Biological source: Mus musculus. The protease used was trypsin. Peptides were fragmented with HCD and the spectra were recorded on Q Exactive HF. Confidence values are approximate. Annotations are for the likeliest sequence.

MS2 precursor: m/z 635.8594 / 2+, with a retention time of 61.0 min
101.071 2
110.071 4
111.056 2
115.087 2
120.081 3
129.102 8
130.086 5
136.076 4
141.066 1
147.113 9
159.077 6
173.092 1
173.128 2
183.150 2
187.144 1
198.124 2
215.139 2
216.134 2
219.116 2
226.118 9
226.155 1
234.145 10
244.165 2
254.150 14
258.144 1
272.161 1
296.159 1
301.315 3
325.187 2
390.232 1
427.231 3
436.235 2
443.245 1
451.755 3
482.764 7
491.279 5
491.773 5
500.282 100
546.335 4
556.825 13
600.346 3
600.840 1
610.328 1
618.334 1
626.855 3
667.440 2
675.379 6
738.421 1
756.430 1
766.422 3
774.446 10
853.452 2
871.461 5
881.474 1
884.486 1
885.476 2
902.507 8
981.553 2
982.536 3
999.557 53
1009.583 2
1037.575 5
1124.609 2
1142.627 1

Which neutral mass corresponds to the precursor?
The calculation (m/z − 1.00728) × 2 returns 1269.704 Da.

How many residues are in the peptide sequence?
It has 12 residues.

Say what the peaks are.
147.113 -> y1+ +K | 234.145 -> y2+ +S | 390.232 -> y4+ +GV | 546.335 -> y5+ +R | 675.379 -> y6+ +E | 774.446 -> y7+ +V | 902.507 -> y8+ +Q | 451.755 -> y8++ | 999.557 -> y9+ +P | 500.282 -> y9++ | 556.825 -> y10++ +L | 600.346 -> y11++ +S | 159.077 -> b2+ +AS | 272.161 -> b3+ +L | 1037.575 -> b10+ | 1124.609 -> b11+ +S | 129.102 -> y1-H2O+ | 130.086 -> y1-NH3+ | 216.134 -> y2-H2O+ | 756.430 -> y7-H2O+ | 884.486 -> y8-H2O+ | 885.476 -> y8-NH3+ | 443.245 -> y8-NH3++ | 981.553 -> y9-H2O+ | 982.536 -> y9-NH3+ | 491.279 -> y9-H2O++ | 491.773 -> y9-NH3++ | 141.066 -> b2-H2O+ | 254.150 -> b3-H2O+ | 244.165 -> a3+ | 1009.583 -> a10+ | 626.855 -> prec-H2O++ | 198.124 -> int(PQ-CO) | 226.118 -> int(PQ) | 325.187 -> int(PQV) | 610.328 -> int(PQVER) | 101.071 -> imm(Q)

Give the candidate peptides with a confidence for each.
ASLPQVERGVSK
P(correct): 0.99

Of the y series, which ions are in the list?
y1, y2, y4, y5, y6, y7, y8, y9, y10 and y11.

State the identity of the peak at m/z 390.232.
Assignment for m/z 390.232: y4+, i.e. the last 4 residues (GVSK), charge 1+.

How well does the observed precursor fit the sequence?
The m/z calculates to 635.8593, so the error is +0.1 ppm.